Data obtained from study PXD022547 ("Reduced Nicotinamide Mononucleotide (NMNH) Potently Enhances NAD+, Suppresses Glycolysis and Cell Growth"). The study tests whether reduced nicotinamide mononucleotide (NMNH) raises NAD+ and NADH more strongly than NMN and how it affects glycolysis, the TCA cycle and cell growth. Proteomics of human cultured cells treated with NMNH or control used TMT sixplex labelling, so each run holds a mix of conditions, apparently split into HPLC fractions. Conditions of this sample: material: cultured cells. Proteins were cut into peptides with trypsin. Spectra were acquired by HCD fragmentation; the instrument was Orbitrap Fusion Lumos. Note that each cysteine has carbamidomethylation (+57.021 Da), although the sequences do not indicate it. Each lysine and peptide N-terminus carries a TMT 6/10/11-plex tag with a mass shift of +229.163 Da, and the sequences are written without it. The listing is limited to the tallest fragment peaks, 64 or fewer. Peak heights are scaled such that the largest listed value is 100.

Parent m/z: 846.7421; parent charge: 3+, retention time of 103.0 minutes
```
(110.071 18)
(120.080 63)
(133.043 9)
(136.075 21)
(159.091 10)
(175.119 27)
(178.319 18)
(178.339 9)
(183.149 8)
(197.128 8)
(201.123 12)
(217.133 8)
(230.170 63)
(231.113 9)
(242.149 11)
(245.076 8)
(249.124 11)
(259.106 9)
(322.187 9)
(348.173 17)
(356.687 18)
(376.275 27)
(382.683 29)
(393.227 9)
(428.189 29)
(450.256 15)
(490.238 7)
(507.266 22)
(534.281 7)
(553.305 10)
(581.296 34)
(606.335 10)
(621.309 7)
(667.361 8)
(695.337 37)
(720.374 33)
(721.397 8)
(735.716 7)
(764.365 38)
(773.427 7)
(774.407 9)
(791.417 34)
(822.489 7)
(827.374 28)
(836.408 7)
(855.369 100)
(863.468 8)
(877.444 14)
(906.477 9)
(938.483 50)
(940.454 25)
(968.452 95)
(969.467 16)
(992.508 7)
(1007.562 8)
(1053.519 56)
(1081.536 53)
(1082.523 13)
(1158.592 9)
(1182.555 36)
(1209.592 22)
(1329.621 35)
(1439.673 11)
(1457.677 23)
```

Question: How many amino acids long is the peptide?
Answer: The peptide has 19 residues.

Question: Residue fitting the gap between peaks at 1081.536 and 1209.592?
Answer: Observed difference: 128.056. Matching residue: glutamine (Q). Residue mass: 128.059.

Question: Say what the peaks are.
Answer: 120.08: imm(F), 133.04: imm(C(cam)), 136.08: imm(Y), 175.12: y1, 230.17: cleaved tag, 242.15: internal IQ, 245.08: internal ED, 322.19: y2, 450.26: b2, 490.24: y4-NH3, 507.27: y4, 553.31: a3, 581.30: b3, 606.34: y5, 695.34: b4, 720.37: y6, 791.42: y7, 827.37: a5, 855.37: b5, 938.48: y8, 940.45: a6, 968.45: b6, 1053.52: y9, 1081.54: b7, 1182.56: y10, 1209.59: b8, 1329.62: y11, 1439.67: y12-H2O, 1457.68: y12

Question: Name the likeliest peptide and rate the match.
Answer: YGMNCLIQFEDFANVNAFR
Chance of being right: 0.99

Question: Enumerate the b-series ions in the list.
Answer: b2, b3, b4, b5, b6, b7 and b8.